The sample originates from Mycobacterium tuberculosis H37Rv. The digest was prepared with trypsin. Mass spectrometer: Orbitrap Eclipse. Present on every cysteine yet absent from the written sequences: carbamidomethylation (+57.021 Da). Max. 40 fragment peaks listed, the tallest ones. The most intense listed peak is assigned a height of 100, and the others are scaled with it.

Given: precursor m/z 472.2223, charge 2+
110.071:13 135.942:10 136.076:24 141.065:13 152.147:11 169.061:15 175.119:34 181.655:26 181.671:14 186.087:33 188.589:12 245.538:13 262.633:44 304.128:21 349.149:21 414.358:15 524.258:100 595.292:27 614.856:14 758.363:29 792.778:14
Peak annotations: 175.12 = y1 +R; 524.26 = y4 +PHD; 262.63 = y4(2+); 595.29 = y5 +A; 758.36 = y6 +Y; 186.09 = b2 +AN; 349.15 = b3 +Y; 169.06 = b2-17; 110.07 = imm(H); 136.08 = imm(Y)
Candidate: ANYAPHDR
P(correct): 0.99
Mods: none | Formula: C40H58N14O13 | Theoretical neutral mass: 942.4308 Da | Matched intensity: 68% | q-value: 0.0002 | Source protein: Acetyl-coenzyme A synthetase (acsA, P9WQD1) | Neutral mass: 942.430 Da